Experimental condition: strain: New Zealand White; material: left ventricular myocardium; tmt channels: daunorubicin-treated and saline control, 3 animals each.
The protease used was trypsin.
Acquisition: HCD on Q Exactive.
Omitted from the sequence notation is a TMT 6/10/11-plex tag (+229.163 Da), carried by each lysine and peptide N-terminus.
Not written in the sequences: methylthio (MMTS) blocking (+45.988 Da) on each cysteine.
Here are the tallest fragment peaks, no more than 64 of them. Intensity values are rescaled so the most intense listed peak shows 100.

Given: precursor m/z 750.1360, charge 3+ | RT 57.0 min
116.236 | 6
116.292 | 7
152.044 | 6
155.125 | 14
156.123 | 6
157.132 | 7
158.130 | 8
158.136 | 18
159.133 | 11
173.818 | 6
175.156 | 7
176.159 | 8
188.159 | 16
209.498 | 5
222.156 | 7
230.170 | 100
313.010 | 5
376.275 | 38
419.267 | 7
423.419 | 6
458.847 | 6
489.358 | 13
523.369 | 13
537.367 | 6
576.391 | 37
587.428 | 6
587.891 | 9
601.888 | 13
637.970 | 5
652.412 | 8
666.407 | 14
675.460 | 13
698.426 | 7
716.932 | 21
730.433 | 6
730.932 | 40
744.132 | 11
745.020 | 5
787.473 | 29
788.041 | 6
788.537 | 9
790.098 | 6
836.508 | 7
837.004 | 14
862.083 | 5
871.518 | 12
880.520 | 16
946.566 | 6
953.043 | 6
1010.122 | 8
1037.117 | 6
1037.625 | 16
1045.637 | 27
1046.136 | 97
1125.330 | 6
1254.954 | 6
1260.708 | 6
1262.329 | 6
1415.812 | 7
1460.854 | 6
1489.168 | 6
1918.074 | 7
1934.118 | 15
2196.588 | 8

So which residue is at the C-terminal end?
It is lysine (K).

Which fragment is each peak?
376.28 (y1) | 489.36 (y2) | 576.39 (y3) | 675.46 (y4) | 788.54 (y5) | 587.43 (b1) | 537.37 (b3²⁺) | 601.89 (b4²⁺) | 666.41 (b5²⁺) | 1460.85 (b6) | 730.93 (b6²⁺) | 787.47 (b7²⁺) | 837.00 (b8²⁺) | 880.52 (b9²⁺) | 871.52 (b9-H2O²⁺) | 744.13 (precursor-H2O³⁺) | 230.17 (tag ion)

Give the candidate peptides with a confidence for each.
KKEEEELVSLK
Confidence: 99%

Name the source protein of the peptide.
Troponin T, cardiac muscle (TNNT2, P09741), residues 128 to 138; it is shared, with other genes numbering 1.